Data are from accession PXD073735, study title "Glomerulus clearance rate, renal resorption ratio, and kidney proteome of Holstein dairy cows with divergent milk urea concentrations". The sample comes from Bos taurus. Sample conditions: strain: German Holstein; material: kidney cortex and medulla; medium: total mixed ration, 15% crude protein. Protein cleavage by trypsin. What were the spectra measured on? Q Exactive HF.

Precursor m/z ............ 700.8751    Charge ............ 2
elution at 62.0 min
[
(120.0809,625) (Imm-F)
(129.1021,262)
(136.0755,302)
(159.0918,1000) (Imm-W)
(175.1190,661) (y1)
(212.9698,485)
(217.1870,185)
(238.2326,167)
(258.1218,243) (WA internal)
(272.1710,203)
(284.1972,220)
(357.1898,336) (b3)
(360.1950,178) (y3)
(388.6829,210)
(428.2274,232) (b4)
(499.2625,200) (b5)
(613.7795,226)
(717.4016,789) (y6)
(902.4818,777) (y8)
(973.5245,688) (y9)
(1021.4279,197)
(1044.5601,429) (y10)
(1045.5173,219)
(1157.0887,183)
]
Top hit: GLWAAGQPLFQGR
Reliability: secure
Chemical formula: C65H97N19O16; Monoisotopic mass: 1399.7361 Da; Error: -0.3 ppm; From protein: Mpv17-like protein 2 (MPV17L2, A5D787); Organism: Bos taurus; Precursor neutral mass: 1399.736 Da